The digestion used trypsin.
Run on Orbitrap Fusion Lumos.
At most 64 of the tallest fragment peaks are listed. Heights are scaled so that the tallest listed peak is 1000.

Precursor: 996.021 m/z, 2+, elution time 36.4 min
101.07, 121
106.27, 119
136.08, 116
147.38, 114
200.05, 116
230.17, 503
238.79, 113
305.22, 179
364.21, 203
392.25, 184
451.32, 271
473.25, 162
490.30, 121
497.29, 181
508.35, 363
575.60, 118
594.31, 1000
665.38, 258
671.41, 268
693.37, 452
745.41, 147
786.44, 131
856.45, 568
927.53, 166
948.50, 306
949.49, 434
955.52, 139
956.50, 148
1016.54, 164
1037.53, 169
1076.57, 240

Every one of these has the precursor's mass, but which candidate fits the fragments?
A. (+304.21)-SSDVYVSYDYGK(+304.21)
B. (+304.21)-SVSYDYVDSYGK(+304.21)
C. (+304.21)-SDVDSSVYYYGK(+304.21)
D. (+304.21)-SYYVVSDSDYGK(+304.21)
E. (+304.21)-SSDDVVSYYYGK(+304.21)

(A)
The b and y ion matches total 10 for A, 5 for B, 4 for C, 5 for D and 5 for E.

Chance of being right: 99%
Marked peaks:
136.08	Y immonium
305.22	cleaved tag
392.25	b(1)
451.32	y(1)
508.35	y(2)
594.31	b(3)
665.38	a(4)
671.41	y(3)
693.37	b(4)
786.44	y(4)
856.45	b(5)
949.49	y(5)
955.52	b(6)